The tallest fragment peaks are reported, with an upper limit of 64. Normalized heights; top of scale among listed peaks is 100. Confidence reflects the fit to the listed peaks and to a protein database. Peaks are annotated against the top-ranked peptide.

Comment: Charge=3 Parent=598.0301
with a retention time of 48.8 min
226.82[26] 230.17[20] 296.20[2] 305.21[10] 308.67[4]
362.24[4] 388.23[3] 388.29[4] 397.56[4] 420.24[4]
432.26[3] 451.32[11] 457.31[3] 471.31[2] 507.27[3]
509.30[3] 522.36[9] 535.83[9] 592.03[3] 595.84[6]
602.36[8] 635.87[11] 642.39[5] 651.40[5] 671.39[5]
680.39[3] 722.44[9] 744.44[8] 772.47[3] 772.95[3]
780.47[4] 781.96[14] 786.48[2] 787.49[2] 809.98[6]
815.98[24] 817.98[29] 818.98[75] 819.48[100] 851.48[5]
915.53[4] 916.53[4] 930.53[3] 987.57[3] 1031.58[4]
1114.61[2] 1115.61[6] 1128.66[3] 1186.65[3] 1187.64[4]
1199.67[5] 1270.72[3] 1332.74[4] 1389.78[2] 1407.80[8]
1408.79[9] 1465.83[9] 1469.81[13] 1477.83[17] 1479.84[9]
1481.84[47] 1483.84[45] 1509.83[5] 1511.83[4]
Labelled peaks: 451.32 [y(1)]; 522.36 [y(2)]; 651.40 [y(3)]; 722.44 [y(4)]; 851.48 [y(5)]; 642.39 [y(6)++]; 362.24 [b(1)]; 509.30 [b(2)]; 471.31 [b(3)++]; 535.83 [b(4)++]; 1270.72 [b(6)]; 635.87 [b(6)++]; 671.39 [b(7)++]; 592.03 [precursor-H2O+++]; 305.21 [intact tag]
Best hit: (+304.21)-GFK(+304.21)EAEAK(+304.21)
Confidence: very likely, 90%
PTMs: a TMTpro tag on the N-terminus, a TMTpro tag on K3 and a TMTpro tag on K8
Monoisotopic mass: 1791.0712 Da
Precursor error: -1.5 ppm
Explained intensity: 14%
Bonds covered: 7 of 7
Measured neutral mass: 1791.068 Da
Residues the ladder does not order: none
Another precursor seems to contribute: (+304.21)-DSHGGK(+304.21)PATGTGIGLAVSR/4 at m/z 598.09, with 432.26 [y(4)]; 507.27 [b(2)]; 602.36 [y(6)]; 772.47 [y(8)]; 930.53 [y(10)]; 1031.58 [y(11)]; 1199.67 [y(13)]

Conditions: Enzymatic digestion was performed using trypsin. Acquired on Orbitrap Fusion Lumos.